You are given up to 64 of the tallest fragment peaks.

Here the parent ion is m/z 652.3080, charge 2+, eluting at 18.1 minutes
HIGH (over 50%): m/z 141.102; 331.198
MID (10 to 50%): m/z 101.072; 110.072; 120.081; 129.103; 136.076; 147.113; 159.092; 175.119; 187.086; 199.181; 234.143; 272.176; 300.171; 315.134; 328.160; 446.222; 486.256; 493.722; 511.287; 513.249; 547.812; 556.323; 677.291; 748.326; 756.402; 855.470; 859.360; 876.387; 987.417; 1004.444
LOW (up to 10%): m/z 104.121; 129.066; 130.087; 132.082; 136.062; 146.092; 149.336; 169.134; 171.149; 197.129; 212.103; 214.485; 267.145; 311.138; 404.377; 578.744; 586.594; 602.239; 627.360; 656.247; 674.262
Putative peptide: LWQQAC(cam)ADPSK - 99%
Mods: carbamidomethylation on C6
Precursor mass error: -0.9 ppm
Intensity explained: 55%
Backbone bonds with an ion: 8 of 10
Protein's organism: Homo sapiens
Identified fragments:
* 101.072 = imm(Q)
* 129.103 = y1-H2O
* 130.087 = y1-NH3
* 147.113 = y1
* 159.092 = imm(W)
* 234.143 = y2
* 272.176 = a2
* 300.171 = b2
* 328.160 = int(QQA)
* 331.198 = y3
* 446.222 = y4
* 493.722 = y9-H2O²⁺
* 677.291 = y6
* 748.326 = y7
* 859.360 = y8-NH3
* 876.387 = y8
* 987.417 = y9-NH3
* 1004.444 = y9

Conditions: Derived from Homo sapiens. Sample conditions: run type: fraction series; strain: Hep3B; material: cells; health: hepatocellular carcinoma; method: Q Exactive, data-dependent LC-MS/MS; fraction: fraction 6. Fragmentation: HCD.